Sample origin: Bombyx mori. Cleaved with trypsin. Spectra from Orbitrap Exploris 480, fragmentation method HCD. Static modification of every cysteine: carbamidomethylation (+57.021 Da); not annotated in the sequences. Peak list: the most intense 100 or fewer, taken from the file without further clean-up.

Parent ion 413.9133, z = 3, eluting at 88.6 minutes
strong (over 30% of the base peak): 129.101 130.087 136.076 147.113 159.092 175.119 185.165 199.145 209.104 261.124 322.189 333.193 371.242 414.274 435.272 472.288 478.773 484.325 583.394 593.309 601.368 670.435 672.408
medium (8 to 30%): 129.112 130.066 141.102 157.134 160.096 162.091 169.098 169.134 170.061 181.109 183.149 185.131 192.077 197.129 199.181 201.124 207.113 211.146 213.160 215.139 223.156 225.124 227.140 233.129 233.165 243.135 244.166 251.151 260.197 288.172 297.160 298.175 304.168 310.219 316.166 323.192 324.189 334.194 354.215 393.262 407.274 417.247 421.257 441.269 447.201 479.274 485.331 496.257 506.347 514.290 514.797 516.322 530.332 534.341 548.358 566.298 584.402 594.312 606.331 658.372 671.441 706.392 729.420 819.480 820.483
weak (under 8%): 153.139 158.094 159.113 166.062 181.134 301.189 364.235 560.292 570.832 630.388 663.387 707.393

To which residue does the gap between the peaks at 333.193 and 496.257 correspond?
The separation is 163.064, consistent with tyrosine (Y) at residue mass 163.063.

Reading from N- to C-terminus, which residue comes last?
Lysine, i.e. K.

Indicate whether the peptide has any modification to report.
No reportable modification.

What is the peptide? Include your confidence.
VLAHLLPYWK (0.99)

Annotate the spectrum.
159.092 = W immonium, 322.189 = internal LAH, 593.309 = y4, 147.113 = y1, 333.193 = y2, 136.076 = Y immonium, 129.101 = y1-18, 130.087 = y1-17, 185.165 = a2, 478.773 = y7(2+), 435.272 = internal LAHL, 706.392 = y5, 819.480 = y6, 594.312 = y4 iso1, 421.257 = b4, 479.274 = y7(2+) iso1, 496.257 = y3, 393.262 = a4, 534.341 = b5, 334.194 = y2 iso1, 447.201 = internal PYW, 297.160 = y4(2+), 514.290 = y8(2+), 316.166 = y2-17, 820.483 = y6 iso1, 506.347 = a5, 213.160 = b2, 160.096 = W immonium iso1, 323.192 = internal LAH iso1, 707.393 = y5 iso1, 364.235 = internal HLL, 570.832 = y9(2+), 560.292 = internal LPYW